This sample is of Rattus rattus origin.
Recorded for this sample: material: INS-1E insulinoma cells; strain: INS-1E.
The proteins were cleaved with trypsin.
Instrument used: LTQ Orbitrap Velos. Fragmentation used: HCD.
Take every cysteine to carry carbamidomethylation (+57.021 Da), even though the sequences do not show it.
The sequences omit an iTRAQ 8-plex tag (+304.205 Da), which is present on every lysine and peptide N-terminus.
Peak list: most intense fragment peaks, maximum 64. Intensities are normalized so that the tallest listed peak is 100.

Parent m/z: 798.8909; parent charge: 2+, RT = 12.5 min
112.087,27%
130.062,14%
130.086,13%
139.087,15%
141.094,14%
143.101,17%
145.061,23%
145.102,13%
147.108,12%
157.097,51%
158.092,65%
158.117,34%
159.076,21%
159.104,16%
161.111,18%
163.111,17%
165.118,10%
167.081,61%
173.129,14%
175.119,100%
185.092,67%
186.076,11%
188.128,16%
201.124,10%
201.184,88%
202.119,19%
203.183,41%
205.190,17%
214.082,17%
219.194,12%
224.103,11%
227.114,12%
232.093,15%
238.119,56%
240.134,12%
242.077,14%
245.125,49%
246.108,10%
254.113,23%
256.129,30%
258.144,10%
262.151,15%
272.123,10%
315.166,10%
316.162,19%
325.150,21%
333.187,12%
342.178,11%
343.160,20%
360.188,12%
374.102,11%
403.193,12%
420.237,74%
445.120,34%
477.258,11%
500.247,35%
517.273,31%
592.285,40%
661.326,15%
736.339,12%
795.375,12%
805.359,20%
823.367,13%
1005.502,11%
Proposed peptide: DGDSGSLGSPSASR
Assignment confidence: 0.99
Close rivals: nothing close
Modifications: only the fixed ones
Chemical formula: C56[13C]7H105N20[15N]O27
Calculated monoisotopic mass: 1595.7694 Da
Mass error: -1.3 ppm
Bonds covered: 10 of 13
Source protein: Sphingomyelin phosphodiesterase 3 (Smpd3, O35049)
Residues: 284-297
Order taken from the database: S4-G5, G8-S9, P10-S11
Peak annotations: 112.087 imm(R-NH3) | 158.092 y1-NH3 | 175.119 y1 | 214.082 int. SGS-H2O | 232.093 int. SGS | 238.119 int. PSA-H2O | 240.134 int. GSL-H2O | 245.125 y2-NH3 | 246.108 int. SAS | 254.113 int. SPS-H2O | 256.129 int. PSA | 258.144 int. GSL | 262.151 y2 | 272.123 int. SPS | 315.166 int. GSLG | 316.162 y3-NH3 | 333.187 y3 | 343.160 int. SPSA | 403.193 y4-NH3 | 420.237 b1 | 477.258 b2 | 500.247 y5-NH3 | 517.273 y5 | 592.285 b3 | 661.326 y7 | 736.339 b5 | 795.375 a6 | 805.359 b6-H2O | 823.367 b6 | 1005.502 y11